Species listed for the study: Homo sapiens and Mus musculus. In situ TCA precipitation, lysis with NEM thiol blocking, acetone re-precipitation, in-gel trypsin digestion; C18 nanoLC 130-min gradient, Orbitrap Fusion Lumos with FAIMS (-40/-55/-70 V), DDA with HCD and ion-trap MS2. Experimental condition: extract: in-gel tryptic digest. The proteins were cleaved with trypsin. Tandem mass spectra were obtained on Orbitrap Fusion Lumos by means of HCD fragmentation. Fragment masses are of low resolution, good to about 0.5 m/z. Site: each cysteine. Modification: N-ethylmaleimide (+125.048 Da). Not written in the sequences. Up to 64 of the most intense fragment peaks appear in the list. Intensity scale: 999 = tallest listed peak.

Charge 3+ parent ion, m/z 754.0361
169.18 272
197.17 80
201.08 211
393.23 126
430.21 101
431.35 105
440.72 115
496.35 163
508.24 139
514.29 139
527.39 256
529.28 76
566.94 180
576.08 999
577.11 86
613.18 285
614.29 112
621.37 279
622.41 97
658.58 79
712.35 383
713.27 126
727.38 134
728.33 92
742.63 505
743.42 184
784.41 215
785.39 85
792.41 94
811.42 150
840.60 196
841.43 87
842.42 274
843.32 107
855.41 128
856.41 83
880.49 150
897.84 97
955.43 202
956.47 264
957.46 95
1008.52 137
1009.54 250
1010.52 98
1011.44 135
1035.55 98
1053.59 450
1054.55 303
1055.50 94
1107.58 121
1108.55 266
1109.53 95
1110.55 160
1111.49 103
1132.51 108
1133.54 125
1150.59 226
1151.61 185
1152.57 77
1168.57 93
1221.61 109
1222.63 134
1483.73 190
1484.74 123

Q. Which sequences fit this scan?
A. {"VPADTEVVCAPPTAYIDFAR": 0.99}

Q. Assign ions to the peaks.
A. 576.08 is y10(2+) | 1053.59 is y9 | 712.35 is b7 | 1054.55 is y9+i | 613.18 is b6 | 621.37 is y5 | 169.18 is a2 | 956.47 is y8 | 527.39 is y9(2+) | 1150.59 is y10 | 784.41 is y6 | 1151.61 is y10+i | 566.94 is y10-H2O(2+) | 1110.55 is b10 | 811.42 is b8 | 508.24 is y4 | 1011.44 is a9 | 855.41 is y7 | 713.27 is b7+i | 393.23 is y3 | 1133.54 is y10-NH3 | 614.29 is b6+i | 1221.61 is y11 | 1111.49 is b10+i | 1035.55 is y9-H2O | 622.41 is y5+i | 957.46 is y8+i | 785.39 is y6+i | 856.41 is y7+i | 197.17 is b2